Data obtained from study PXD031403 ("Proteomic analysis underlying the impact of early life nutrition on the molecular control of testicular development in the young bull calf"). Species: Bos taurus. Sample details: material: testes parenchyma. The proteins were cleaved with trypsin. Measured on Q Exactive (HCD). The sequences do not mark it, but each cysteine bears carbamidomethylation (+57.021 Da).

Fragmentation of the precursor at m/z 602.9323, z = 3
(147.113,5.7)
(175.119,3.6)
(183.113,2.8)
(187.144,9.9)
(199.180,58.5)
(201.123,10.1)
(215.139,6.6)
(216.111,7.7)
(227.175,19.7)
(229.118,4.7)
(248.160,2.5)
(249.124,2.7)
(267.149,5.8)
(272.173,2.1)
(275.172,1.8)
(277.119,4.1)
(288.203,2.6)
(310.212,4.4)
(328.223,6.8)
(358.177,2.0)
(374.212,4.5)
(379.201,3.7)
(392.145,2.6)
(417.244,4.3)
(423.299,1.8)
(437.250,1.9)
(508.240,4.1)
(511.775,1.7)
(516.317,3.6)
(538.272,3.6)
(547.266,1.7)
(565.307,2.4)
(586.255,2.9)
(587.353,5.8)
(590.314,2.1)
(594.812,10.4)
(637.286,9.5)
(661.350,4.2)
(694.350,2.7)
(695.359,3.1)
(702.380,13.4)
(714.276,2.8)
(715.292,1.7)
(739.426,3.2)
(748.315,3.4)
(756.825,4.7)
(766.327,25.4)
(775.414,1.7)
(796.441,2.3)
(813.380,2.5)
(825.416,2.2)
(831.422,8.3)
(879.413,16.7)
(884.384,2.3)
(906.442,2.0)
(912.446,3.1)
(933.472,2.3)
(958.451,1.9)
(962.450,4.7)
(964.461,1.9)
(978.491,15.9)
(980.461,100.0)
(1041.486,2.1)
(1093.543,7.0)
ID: FFTFDHQAVYECDK
How sure: 90%
Other contenders: -
Elemental formula: C83H111N19O25S | Error: +1.7 ppm | Explained intensity: 5% | Cleavages seen: 4 of 13 | Source protein: C4b-binding protein alpha chain (C4BPA, Q28065) | Protein positions: 446-459 | Protein's organism: Bos taurus
Fragment ions: 147.113 [y1] | 714.276 [y5] | 884.384 [y7] | 756.825 [y12^2+] | 748.315 [y12-NH3^2+] | 267.149 [a2]
Probable second peptide in the scan: LITLEEEMTK [z=2] - 227.175 [b2] | 248.160 [y2] | 328.223 [b3] | 379.201 [y3] | 508.240 [y4] | 637.286 [y5] | 766.327 [y6] | 879.413 [y7] | 980.461 [y8] | 1093.543 [y9]